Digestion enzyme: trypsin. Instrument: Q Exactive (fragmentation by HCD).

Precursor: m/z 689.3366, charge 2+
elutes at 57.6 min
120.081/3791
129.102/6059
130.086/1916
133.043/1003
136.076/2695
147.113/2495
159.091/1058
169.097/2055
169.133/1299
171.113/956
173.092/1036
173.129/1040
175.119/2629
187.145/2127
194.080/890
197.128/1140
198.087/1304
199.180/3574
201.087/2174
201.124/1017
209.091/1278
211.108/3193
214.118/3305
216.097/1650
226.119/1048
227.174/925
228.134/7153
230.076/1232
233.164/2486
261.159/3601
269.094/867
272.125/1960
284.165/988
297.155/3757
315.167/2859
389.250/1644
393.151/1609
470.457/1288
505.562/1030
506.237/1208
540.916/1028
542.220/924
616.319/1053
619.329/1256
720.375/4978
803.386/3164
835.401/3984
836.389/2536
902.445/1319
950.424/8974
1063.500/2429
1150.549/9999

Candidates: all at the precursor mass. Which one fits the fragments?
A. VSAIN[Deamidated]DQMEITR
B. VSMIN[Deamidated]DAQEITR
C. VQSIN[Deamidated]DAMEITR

VQSIN[Deamidated]DAMEITR, option C.

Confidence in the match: 0.99
Explained peaks:
| m/z | ion |
|---|---|
| 173.129 | internal-SI-CO |
| 175.119 | y_1+ |
| 198.087 | internal-QS-H2O |
| 201.124 | internal-SI |
| 211.108 | b_2-NH3+ |
| 216.097 | internal-QS |
| 228.134 | b_2+ |
| 297.155 | b_3-H2O+ |
| 315.167 | b_3+ |
| 389.250 | y_3+ |
| 720.375 | y_6+ |
| 835.401 | y_7+ |
| 950.424 | y_8+ |
| 1063.500 | y_9+ |
| 1150.549 | y_10+ |